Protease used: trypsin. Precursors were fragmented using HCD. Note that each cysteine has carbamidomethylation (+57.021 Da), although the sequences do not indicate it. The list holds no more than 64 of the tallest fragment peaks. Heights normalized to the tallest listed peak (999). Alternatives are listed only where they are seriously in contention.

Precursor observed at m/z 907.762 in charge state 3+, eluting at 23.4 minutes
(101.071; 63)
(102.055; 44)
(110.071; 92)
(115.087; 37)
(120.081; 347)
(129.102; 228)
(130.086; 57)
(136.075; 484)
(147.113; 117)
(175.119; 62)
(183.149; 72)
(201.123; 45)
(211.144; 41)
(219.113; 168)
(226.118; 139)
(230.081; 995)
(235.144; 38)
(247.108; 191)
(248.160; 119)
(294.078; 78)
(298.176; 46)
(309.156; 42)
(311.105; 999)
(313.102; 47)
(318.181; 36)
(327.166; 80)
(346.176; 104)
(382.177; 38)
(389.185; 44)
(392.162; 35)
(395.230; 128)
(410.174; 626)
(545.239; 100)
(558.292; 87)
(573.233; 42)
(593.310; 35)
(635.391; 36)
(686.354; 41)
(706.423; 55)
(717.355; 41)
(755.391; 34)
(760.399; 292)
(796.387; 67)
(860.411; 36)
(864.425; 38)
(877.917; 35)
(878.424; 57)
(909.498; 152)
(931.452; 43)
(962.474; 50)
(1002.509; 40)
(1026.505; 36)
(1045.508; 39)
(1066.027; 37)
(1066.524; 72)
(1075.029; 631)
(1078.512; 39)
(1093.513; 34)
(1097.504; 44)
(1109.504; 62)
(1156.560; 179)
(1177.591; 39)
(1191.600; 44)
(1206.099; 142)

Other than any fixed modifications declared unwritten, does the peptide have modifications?
Yes, the peptide is modified: oxidation on M2.

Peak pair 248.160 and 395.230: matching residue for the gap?
The residue mass of phenylalanine (F) is 147.068, which matches the gap of 147.070.

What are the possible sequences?
YM(ox)VYPQTFALNADRWYQYFTK
Confidence: very high
Next best: none

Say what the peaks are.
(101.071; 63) imm. Q
(102.055; 44) none
(110.071; 92) none
(115.087; 37) none
(120.081; 347) imm. F
(129.102; 228) y1-18
(130.086; 57) y1-17
(136.075; 484) imm. Y
(147.113; 117) y1
(175.119; 62) none
(183.149; 72) none
(201.123; 45) none
(211.144; 41) none
(219.113; 168) internal FA
(226.118; 139) internal PQ
(230.081; 995) none
(235.144; 38) none
(247.108; 191) b2-64
(248.160; 119) y2
(294.078; 78) none
(298.176; 46) none
(309.156; 42) internal PQT-18
(311.105; 999) b2
(313.102; 47) none
(318.181; 36) none
(327.166; 80) internal PQT
(346.176; 104) b3-64
(382.177; 38) a3
(389.185; 44) internal YPQ
(392.162; 35) b3-18
(395.230; 128) y3
(410.174; 626) b3
(545.239; 100) a4
(558.292; 87) y4
(573.233; 42) b4
(593.310; 35) none
(635.391; 36) none
(686.354; 41) y5
(706.423; 55) none
(717.355; 41) none
(755.391; 34) none
(760.399; 292) none
(796.387; 67) none
(860.411; 36) none
(864.425; 38) none
(877.917; 35) none
(878.424; 57) none
(909.498; 152) none
(931.452; 43) none
(962.474; 50) y15(2+)
(1002.509; 40) none
(1026.505; 36) y16(2+)
(1045.508; 39) none
(1066.027; 37) y17-18(2+)
(1066.524; 72) y17-17(2+)
(1075.029; 631) y17(2+)
(1078.512; 39) none
(1093.513; 34) none
(1097.504; 44) none
(1109.504; 62) none
(1156.560; 179) y18(2+)
(1177.591; 39) none
(1191.600; 44) y8
(1206.099; 142) y19(2+)

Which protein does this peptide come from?
Large ribosomal subunit protein mL65 (MRPS30, Q9NP92), residues 91 to 111.

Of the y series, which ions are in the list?
y1, y2, y3, y4, y5, y8, y15, y16, y17, y18 and y19.

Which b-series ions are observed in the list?
b2, b3 and b4.